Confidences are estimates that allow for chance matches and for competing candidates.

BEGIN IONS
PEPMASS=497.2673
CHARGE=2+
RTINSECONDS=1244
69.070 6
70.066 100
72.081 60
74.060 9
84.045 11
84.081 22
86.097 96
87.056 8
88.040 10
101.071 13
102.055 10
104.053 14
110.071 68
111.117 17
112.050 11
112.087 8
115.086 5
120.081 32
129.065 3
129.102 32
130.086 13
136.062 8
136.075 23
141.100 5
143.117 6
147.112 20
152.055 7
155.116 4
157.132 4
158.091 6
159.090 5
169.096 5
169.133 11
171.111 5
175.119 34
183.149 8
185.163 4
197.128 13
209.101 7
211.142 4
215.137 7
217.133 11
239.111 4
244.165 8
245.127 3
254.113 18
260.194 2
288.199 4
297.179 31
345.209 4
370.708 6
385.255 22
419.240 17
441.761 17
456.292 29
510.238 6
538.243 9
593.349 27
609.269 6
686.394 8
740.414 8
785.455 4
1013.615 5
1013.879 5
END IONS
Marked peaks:
- y(1) +R, 175.119
- y(2) +L, 288.199
- y(3) +P, 385.255
- y(4) +A, 456.292
- y(5) +H, 593.349
- y(5)^2, 297.179
- y(6) +F, 740.414
- y(6)^2, 370.708
- y(7)^2 +P, 419.240
- b(3) +[+27.9949]-GAP, 254.113
- b(5) +FH, 538.243
- b(6) +A, 609.269
- y(1)-NH3, 158.091
- a(2), 129.065
- AP-CO internal, 141.100
- AP internal, 169.096
- PL-CO internal, 183.149
- HA internal, 209.101
- PL internal, 211.142
- PF-CO internal, 217.133
- PF internal, 245.127
- imm. P, 70.066
- imm. L/I, 86.097
- imm. H, 110.071
- imm. R-NH3, 112.087
- imm. F, 120.081
Putative peptide: [+27.9949]-GAPFHAPLR
Probability correct: 85%
Mods: formylation on the N-terminus
Error: +0.9 ppm
Explained intensity: 57%
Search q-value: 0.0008
From protein: Probable glycine dehydrogenase (decarboxylating) subunit 2 (gcvPB, Q9A354)
Order taken from the database: G1-A2

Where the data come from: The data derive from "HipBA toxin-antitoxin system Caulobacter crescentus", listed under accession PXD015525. Material from Caulobacter vibrioides NA1000 was analysed. Recorded for this sample: strain: NA1000; material: cells; genotype: wild type; time: exponential phase; medium: PYE; extract: SCX fraction, IMAC phosphopeptide enrichment. For digestion, trypsin was used. Instrument: Q Exactive (fragmentation by HCD).